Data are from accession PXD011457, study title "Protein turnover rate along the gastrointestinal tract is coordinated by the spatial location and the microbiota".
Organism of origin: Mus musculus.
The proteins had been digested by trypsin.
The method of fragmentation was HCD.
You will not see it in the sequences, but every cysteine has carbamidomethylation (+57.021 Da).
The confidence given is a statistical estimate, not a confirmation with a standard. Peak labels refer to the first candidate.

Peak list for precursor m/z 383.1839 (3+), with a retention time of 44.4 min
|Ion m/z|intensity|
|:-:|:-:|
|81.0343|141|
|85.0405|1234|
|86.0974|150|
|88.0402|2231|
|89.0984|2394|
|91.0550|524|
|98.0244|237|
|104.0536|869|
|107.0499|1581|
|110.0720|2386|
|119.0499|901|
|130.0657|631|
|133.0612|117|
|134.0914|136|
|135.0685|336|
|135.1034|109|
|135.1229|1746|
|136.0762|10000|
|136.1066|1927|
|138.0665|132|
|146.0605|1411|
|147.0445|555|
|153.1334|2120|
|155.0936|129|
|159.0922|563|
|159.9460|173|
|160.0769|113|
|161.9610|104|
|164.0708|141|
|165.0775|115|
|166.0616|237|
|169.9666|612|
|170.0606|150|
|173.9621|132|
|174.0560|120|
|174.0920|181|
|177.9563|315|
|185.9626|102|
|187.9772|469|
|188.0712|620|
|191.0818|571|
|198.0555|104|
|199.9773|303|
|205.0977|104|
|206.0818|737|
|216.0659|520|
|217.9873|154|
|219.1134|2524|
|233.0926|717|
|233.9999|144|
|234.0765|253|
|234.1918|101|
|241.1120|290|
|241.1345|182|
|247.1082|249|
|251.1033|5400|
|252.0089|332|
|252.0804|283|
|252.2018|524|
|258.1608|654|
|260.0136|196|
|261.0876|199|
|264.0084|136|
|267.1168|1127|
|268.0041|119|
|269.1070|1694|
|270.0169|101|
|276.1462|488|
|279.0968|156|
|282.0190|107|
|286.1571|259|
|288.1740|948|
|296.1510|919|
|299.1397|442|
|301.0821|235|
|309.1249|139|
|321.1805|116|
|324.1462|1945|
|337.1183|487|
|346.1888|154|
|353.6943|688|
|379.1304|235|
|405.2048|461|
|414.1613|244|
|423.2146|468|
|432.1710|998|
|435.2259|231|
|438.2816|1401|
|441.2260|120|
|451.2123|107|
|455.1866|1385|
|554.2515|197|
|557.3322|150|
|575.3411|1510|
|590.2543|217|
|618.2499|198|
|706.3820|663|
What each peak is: 153.1334: y1 | 252.2018: y2 | 438.2816: y3 | 575.3411: y4 | 288.1740: y4++ | 706.3820: y5 | 353.6943: y5++ | 435.2259: y6++ | 279.0968: b2 | 135.1229: y1-H2O | 136.1066: y1-NH3 | 234.1918: y2-H2O | 557.3322: y4-H2O | 261.0876: b2-H2O | 88.0402: a1 | 251.1033: a2 | 241.1120: int(MH-CO) | 258.1608: int(WV-CO) | 269.1070: int(MH) | 286.1571: int(WV) | 296.1510: int(HW-CO) | 324.1462: int(HW) | 423.2146: int(HWV) | 432.1710: int(YMH) | 455.1866: int(MHW) | 554.2515: int(MHWV) | 618.2499: int(YMHW) | 104.0536: imm(M) | 110.0720: imm(H) | 136.0762: imm(Y) | 159.0922: imm(W)
Call: DYYMHWVK(+6) 0.99
Elemental formula: C49[13C]6H72N12O13S
Monoisotopic mass: 1146.5264 Da
Mass error: +3.0 ppm
Order taken from the database: D1-Y2